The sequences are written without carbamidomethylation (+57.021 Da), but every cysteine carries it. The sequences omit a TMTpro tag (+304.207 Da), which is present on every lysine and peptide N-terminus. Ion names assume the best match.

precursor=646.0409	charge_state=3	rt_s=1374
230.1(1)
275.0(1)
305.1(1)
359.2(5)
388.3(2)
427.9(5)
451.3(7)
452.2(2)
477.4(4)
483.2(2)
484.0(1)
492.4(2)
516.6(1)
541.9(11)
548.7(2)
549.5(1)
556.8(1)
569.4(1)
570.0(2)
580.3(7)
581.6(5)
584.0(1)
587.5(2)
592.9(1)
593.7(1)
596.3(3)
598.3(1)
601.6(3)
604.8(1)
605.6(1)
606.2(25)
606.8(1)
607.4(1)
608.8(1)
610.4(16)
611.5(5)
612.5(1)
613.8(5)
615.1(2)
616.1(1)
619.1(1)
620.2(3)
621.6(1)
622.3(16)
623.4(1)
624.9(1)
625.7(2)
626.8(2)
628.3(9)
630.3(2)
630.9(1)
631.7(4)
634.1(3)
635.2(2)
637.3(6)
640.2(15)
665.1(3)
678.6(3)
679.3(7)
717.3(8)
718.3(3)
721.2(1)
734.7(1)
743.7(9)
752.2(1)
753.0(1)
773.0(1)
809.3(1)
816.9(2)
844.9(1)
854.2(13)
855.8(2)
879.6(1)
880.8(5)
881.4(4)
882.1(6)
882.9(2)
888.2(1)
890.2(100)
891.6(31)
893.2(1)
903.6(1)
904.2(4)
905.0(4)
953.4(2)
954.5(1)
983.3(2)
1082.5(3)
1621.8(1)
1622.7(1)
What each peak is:
451.3	y1+ +K
580.3	y2+ +E
717.3	y3+ +H
359.2	y3++
854.2	y4+ +H
427.9	y4++
492.4	y5++ +E
477.4	b3++ +SKE
1082.5	b4+ +E
541.9	b4++
610.4	b5++ +H
679.3	b6++ +H
743.7	b7++ +E
640.2	parent-H2O+++
452.2	y1+ iso1
718.3	y3+ iso1
Proposed peptide: SKEEHHEK
Estimated confidence: almost certain, 99%
Modifications: only the fixed ones
Formula: C66[13C]21H141N17[15N]6O25
Mass error: +0.7 ppm
Bond coverage: 5 of 7
Species: Homo sapiens
Neutral mass: 1935.101 Da
Order not fixed by the main ion series: S1-E3

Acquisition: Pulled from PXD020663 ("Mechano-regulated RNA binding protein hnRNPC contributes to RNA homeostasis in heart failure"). The sample was taken from Homo sapiens. The study asks how extracellular matrix remodelling in heart failure changes the RNA-binding protein hnRNPC, its localisation to the sarcomeric Z-disk, and alternative splicing. The proteomics part uses hnRNPC immunoprecipitation and TMT-labelled quantitative proteomics. The protease here was trypsin. The peptide ions were fragmented by CID; the mass spectrometer was Orbitrap Fusion Lumos. The fragment scans are low resolution (about ±0.5 m/z).